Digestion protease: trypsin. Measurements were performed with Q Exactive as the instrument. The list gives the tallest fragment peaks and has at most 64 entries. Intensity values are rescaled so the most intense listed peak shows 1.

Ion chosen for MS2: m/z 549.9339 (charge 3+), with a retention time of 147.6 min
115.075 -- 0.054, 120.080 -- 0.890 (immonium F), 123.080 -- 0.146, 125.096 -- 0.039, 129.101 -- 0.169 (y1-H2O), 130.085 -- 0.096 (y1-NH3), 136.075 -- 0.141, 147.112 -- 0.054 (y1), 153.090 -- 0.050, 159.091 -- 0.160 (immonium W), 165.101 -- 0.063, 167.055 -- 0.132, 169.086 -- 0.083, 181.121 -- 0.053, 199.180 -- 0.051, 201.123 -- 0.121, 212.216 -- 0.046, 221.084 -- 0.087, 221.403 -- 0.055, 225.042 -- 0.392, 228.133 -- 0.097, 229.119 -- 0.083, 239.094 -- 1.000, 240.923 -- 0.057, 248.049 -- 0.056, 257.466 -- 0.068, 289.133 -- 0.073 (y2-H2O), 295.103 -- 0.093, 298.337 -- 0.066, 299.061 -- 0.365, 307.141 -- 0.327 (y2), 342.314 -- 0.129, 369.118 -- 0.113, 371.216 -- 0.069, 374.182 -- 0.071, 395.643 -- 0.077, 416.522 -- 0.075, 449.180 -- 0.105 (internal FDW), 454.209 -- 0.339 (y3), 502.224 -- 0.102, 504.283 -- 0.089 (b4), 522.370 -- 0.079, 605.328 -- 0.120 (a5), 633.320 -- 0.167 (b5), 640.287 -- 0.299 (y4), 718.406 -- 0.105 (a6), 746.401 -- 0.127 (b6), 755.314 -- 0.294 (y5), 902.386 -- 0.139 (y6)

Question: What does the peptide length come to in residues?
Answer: Number of residues: 12.

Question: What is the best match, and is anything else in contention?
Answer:
1) KFDLEIFDWFC(+57.02)K [firm]

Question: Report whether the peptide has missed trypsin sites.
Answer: It contains 1, located after K1.

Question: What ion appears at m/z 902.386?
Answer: The peak at m/z 902.386 is the ion y6, which here means the last 6 residues (FDWFCK), charge 1+.

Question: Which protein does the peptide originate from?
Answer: Tyrosine-protein kinase (MEDL_55838, A0A8S3UN54), residues 349 to 360; it is shared, with other genes numbering 1.